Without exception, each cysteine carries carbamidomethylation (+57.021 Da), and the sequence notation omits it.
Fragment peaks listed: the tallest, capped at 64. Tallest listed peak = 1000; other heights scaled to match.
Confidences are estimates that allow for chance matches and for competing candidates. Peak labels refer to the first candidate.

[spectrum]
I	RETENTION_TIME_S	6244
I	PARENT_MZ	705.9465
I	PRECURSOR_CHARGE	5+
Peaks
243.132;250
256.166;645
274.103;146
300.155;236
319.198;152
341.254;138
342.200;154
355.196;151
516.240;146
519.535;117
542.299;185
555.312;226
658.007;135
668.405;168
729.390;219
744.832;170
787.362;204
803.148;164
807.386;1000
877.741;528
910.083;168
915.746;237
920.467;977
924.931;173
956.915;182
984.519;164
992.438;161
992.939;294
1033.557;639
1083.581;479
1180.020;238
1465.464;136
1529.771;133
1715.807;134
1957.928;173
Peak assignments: 744.832 y12^2+, 956.915 y16^2+, 992.438 y17^2+, 1180.020 y20^2+, 915.746 y24^3+, 256.166 b3, 555.312 b6, 668.405 b7, 274.103 internal DGT, 300.155 internal IEG, 342.200 internal LLD, 992.939 y17^2+ isotope
Peptide: AALIEGLLDGTIDFIATDHAPHTEEEKNTEM(ox)K [90%]
Calculated monoisotopic mass: 3524.6981 Da
Precursor error: -0.6 ppm
Explained intensity: 30%
Organism: Bacillus subtilis
Order not fixed by the main ion series: A1-L3, I4-G6, D9-I12, D13-I15, T17-A20, P21-K32
Likely also present: FKQEPVPSAVILDMLETAK (3+, m/z 706.05): 319.198 y3, 729.390 b6, 807.386 y7, 920.467 y8, 1033.557 y9, 1083.581 b10

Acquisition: Organisms in this study: Escherichia coli and Bacillus subtilis subsp. subtilis 6051-HGW. Conditions of this sample: strain: ATCC 6051; material: cells; medium: Bacillus minimal medium with glucose; treatment: glucose-2-13C labeling; dose: 0% 13C2 glucose (natural abundance). Digestion was done with trypsin. Spectra were recorded on Q Exactive Plus using HCD fragmentation.